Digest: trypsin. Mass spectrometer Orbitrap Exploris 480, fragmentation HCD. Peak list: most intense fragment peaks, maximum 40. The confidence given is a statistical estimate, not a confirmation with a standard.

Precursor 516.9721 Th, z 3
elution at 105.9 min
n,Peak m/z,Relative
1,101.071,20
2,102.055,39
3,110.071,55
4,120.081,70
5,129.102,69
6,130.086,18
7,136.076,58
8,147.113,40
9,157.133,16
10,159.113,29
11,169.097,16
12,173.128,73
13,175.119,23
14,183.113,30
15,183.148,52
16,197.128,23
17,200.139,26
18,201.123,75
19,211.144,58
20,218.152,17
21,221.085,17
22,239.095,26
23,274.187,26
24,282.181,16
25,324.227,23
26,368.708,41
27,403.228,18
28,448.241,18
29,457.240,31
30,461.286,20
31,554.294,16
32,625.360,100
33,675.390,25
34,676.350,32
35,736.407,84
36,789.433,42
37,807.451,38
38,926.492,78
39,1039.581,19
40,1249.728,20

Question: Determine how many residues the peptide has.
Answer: Length: 14 residues.

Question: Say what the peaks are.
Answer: {"Imm-E": 102.055, "Imm-H": 110.071, "y1-H2O+": 129.102, "y1-NH3+": 130.086, "y1+": 147.113, "a2+": 173.128, "b2-H2O+": 183.113, "int. PL-CO": 183.148, "int. VP": 197.128, "b2+": 201.123, "int. PL": 211.144, "y2+": 218.152, "b3-H2O+": 282.181, "int. PLI": 324.227, "y4+": 448.241, "int. PLIH": 461.286, "y11++": 625.360, "y6+": 676.350, "y7+": 789.433, "y8+": 926.492, "y9+": 1039.581}

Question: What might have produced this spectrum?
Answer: ISVPLIHIIDETAK
Posterior probability: 99%
Likely interfering peptide: AKQEPLTVFHSALENIAPHVEVR/5 at m/z 517.88, with y1+ 175.119, b2+ 200.139, y2+ 274.187, y3+ 403.228, b4+ 457.240, b5+ 554.294, y6+ 736.407, y7+ 807.451